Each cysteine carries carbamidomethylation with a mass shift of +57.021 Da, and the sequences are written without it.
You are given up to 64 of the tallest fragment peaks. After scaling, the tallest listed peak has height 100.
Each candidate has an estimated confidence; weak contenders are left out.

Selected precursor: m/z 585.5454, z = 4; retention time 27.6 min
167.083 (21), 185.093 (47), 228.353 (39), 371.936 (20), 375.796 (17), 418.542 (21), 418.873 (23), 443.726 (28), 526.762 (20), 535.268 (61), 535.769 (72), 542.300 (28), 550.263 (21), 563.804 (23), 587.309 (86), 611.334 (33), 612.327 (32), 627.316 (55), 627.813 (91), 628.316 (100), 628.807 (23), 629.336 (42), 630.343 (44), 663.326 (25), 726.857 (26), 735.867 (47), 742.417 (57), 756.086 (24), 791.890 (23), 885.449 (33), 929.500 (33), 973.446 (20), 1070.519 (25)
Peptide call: RAQSVSLEGSAPSPSPTHTHHR [0.90]
Calculated monoisotopic mass: 2338.1527 Da | Precursor error: -0.1 ppm | Explained intensity: 35% | Protein match: RAS guanyl-releasing protein 2 (Rasgrp2, Q9QUG9) | Position in protein: 551-572 | Neutral mass: 2338.152 Da | Residues whose order the peaks leave open: R1-V5, E8-A11, P12-S13, P14-S15, P16-R22
Assigned peaks:
y9^2 iso1	535.769
y9^2	535.268
b7	742.417
y11^2	627.316
b6	629.336
y7	885.449
b6-18	611.334
b5	542.300
y11^3 iso1	418.873
y11^3	418.542
y9-17^2	526.762

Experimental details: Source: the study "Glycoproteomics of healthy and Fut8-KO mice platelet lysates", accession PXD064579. Biological source: Mus musculus. Experimental condition: material: platelet lysate; extract: HILIC glycopeptide enrichment of tryptic peptides. Cleavage enzyme: trypsin. How were the spectra acquired? On Orbitrap Exploris 480, using HCD.